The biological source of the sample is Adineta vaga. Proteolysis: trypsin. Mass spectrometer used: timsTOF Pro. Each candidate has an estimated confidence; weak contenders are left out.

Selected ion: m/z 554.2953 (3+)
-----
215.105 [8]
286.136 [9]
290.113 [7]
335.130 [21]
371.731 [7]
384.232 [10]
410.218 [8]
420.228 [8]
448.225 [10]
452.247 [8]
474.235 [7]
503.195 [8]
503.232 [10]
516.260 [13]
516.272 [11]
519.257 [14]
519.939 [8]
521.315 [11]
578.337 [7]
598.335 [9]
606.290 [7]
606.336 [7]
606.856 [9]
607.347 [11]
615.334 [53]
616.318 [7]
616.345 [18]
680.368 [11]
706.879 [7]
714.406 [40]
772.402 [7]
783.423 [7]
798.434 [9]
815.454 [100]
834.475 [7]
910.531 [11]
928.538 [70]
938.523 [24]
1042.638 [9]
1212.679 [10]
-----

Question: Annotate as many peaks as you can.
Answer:
y4	516.272
y5 +V	615.334
y6 +V	714.406
y7 +T	815.454
y8 +L	928.538
y9++ +I	521.315
y10++ +N	578.337
y11 +G	1212.679
y11++	606.856
b2 +VD	215.105
b3 +A	286.136
y7-NH3	798.434
y8-H2O	910.531
y11-NH3++	598.335
y14-H2O++	772.402

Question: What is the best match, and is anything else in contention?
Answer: VDAYGNILTVVHGFR
Assignment confidence: almost certain, 99%

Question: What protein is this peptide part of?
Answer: Cytosolic purine 5'-nucleotidase (EDS130_LOCUS9997, A0A813ZYV6, Adineta ricciae), residues 118 to 132 (other genes whose proteins hold it: 1).

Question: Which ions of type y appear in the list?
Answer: y4, y5, y6, y7, y8, y9, y10 and y11.